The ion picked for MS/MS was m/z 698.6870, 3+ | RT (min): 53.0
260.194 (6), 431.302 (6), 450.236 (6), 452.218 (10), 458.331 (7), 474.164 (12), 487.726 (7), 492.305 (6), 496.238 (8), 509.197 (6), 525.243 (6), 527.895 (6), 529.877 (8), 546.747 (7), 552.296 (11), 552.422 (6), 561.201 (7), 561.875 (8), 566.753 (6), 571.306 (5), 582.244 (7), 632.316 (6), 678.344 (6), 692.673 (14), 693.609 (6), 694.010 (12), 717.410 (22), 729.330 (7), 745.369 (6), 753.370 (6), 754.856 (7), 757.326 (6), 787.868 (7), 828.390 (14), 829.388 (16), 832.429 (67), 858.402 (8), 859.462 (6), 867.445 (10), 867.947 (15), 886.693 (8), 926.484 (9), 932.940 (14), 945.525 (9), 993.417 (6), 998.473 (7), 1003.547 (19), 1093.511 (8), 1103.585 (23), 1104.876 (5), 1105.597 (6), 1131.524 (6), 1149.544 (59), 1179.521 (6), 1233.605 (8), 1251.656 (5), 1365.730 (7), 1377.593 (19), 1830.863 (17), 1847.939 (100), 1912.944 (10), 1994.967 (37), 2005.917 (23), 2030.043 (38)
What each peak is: 260.194 y2 +LK; 458.331 y4 +VV; 717.410 y7 +GSD; 832.429 y8 +D; 945.525 y9 +I; 1103.585 y11 +TG; 552.296 y11(2+); 1365.730 y13 +VY; 867.445 y16(2+) +PDR; 1847.939 y17 +N; 1994.967 y18 +M[+15.9949]; 729.330 b6; 828.390 b7 +V; 496.238 b8(2+) +Y; 546.747 b9(2+) +T; 1149.544 b10 +G; 487.726 b8-NH3(2+); 1131.524 b10-H2O; 566.753 b10-NH3(2+); 692.673 parent-H2O(3+); 474.164 M[+15.9949]NPD internal; 867.947 y16(2+) isotope
Suggested sequence: VM[+15.9949]NPDRVYTGIDGSDVVLK - 0.99
Mods: oxidation on M2
Calculated mass: 2093.0463 Da
Precursor error: -3.4 ppm
Observed mass: 2093.039 Da

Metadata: Digested with trypsin. Analysis was carried out on timsTOF Pro.